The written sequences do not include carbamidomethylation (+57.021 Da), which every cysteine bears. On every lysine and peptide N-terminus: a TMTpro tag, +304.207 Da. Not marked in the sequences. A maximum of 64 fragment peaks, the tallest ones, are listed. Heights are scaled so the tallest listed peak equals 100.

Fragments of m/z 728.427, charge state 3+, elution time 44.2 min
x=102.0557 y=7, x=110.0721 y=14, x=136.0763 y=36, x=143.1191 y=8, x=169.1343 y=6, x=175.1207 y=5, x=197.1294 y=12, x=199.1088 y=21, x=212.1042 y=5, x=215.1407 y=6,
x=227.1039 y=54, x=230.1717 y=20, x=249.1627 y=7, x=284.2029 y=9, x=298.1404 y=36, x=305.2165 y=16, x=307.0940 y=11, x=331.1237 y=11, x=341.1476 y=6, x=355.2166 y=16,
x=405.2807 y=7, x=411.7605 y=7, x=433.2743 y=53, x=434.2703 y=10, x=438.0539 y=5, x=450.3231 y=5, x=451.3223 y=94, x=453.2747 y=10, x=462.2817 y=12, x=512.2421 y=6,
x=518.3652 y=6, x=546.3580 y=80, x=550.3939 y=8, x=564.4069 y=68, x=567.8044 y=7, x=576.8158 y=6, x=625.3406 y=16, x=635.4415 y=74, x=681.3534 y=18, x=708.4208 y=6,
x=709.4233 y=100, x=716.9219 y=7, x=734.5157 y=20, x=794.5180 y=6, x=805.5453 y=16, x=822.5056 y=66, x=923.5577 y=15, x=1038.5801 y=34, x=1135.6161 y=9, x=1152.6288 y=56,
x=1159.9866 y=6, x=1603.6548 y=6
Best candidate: QIYLTDNPEAVAIK, probability 99%
Modified residues: only the fixed ones
Chemical formula: C87[13C]14H165N19[15N]4O29
Explained intensity: 80%
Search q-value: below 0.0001
Protein match: DCC-interacting protein 13-beta (Appl2, Q8K3G9)
Position in protein: 376-389
Organism: Mus musculus
Measured neutral mass: 2182.259 Da
Stretches of unproven order: P8-E9
Identified fragments:
x=102.0557 y=7 "E immonium", x=110.0721 y=14 "n/a", x=136.0763 y=36 "Y immonium", x=143.1191 y=8 "n/a", x=169.1343 y=6 "n/a", x=175.1207 y=5 "n/a", x=197.1294 y=12 "LT-H2O internal", x=199.1088 y=21 "PE-CO internal", x=212.1042 y=5 "NP internal", x=215.1407 y=6 "LT internal",
x=227.1039 y=54 "PE internal", x=230.1717 y=20 "n/a", x=249.1627 y=7 "n/a", x=284.2029 y=9 "n/a", x=298.1404 y=36 "PEA internal", x=305.2165 y=16 "cleaved tag", x=307.0940 y=11 "n/a", x=331.1237 y=11 "TDN internal", x=341.1476 y=6 "NPE internal", x=355.2166 y=16 "n/a",
x=405.2807 y=7 "a1", x=411.7605 y=7 "n/a", x=433.2743 y=53 "b1", x=434.2703 y=10 "n/a", x=438.0539 y=5 "n/a", x=450.3231 y=5 "n/a", x=451.3223 y=94 "y1", x=453.2747 y=10 "n/a", x=462.2817 y=12 "n/a", x=512.2421 y=6 "n/a",
x=518.3652 y=6 "a2", x=546.3580 y=80 "b2", x=550.3939 y=8 "n/a", x=564.4069 y=68 "y2", x=567.8044 y=7 "n/a", x=576.8158 y=6 "n/a", x=625.3406 y=16 "n/a", x=635.4415 y=74 "y3", x=681.3534 y=18 "n/a", x=708.4208 y=6 "n/a",
x=709.4233 y=100 "b3", x=716.9219 y=7 "n/a", x=734.5157 y=20 "y4", x=794.5180 y=6 "a4", x=805.5453 y=16 "y5", x=822.5056 y=66 "b4", x=923.5577 y=15 "b5", x=1038.5801 y=34 "b6", x=1135.6161 y=9 "b7-NH3", x=1152.6288 y=56 "b7",
x=1159.9866 y=6 "n/a", x=1603.6548 y=6 "n/a"

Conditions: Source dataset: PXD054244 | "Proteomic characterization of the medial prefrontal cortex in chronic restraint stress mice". The sample analysed here came from Mus musculus. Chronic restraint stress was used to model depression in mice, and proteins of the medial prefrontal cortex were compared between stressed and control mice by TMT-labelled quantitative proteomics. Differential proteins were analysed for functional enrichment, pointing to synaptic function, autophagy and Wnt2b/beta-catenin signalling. Digestion protease: trypsin. The instrument used was Orbitrap Fusion Lumos.